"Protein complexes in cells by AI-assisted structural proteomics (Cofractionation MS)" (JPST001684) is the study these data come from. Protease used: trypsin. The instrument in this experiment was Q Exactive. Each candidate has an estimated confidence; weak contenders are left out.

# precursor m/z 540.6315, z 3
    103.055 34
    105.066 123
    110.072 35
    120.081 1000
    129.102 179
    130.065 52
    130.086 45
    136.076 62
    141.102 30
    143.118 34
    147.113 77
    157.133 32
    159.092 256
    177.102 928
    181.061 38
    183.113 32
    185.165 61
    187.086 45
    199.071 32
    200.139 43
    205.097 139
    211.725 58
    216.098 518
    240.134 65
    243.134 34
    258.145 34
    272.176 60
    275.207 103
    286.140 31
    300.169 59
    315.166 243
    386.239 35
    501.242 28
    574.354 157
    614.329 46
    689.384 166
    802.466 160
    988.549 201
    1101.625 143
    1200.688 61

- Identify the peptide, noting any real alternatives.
  GFSQVLWLDGIEKK
Conf.: confident, 99%

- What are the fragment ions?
  120.081 is Imm-F | 177.102 is a2 | 216.098 is internal SQ | 159.092 is Imm-W | 315.166 is internal SQV | 988.549 is y8 | 129.102 is y1-H2O | 689.384 is y6 | 802.466 is y7 | 574.354 is y5 | 1101.625 is y9 | 205.097 is b2 | 275.207 is y2 | 147.113 is y1 | 240.134 is internal EK-H2O | 1200.688 is y10 | 272.176 is internal LW-CO | 300.169 is internal LW | 614.329 is b6-H2O | 130.086 is y1-NH3 | 187.086 is b2-H2O | 386.239 is y3-H2O | 243.134 is internal IE | 258.145 is internal EK | 286.140 is internal LDG | 501.242 is b5-H2O